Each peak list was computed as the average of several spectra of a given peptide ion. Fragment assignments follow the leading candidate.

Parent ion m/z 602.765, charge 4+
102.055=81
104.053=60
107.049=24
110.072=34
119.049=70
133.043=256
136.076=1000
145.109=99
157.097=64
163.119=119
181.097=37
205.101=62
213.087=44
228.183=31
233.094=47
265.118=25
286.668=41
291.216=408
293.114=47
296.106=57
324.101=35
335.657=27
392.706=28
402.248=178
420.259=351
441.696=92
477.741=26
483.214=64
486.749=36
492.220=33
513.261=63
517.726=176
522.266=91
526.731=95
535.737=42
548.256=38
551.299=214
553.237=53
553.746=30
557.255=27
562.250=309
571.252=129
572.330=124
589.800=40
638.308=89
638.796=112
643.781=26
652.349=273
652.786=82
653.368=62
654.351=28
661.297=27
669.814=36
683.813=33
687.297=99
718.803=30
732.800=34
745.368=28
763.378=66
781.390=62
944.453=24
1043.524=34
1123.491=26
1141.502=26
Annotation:
immonium Y 136.076
y1 291.216
y2 420.259
b9-H2O²⁺ 562.250
y4 652.349
immonium C(cam) 133.043
y3 551.299
y2-H2O 402.248
b9²⁺ 571.252
b4-H3PO4 572.330
cleaved tag 145.109
b8-H2O²⁺ 526.731
b6²⁺ 441.696
b9-H3PO4²⁺ 522.266
b10²⁺ 652.786
immonium E 102.055
y5-H2O 763.378
b7-H2O²⁺ 483.214
y5 781.390
internal TM-CO 205.101
immonium M 104.053
internal YC(cam)-CO 296.106
internal TM 233.094
internal YE 293.114
internal PD 213.087
b8²⁺ 535.737
b4-H3PO4²⁺ 286.668
b8-H3PO4²⁺ 486.749
internal YC(cam) 324.101
b9-H3PO4 1043.524
b11²⁺ 732.800
b7²⁺ 492.220
b11-H3PO4²⁺ 683.813
b6-H3PO4²⁺ 392.706
b4²⁺ 335.657
b10-H2O²⁺ 643.781
b9-H2O 1123.491
b9 1141.502
internal YE-CO 265.118
y6 944.453
Sequences that fit:
- (itraq4)-TTRS(ph)PDTSAYC(cam)YETMEK(itraq4) (confidence 0.80)
- (itraq4)-TT(ph)RSPDTSAYC(cam)YETMEK(itraq4) (confidence 0.10)
- (itraq4)-T(ph)TRSPDTSAYC(cam)YETMEK(itraq4) (confidence 0.10)
Too few site-determining ions to place the modification firmly.
From protein: Microtubule-associated protein 1B (Map1b, P14873); Organism: Mus musculus

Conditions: organism=Mus musculus. Fragmentation: HCD.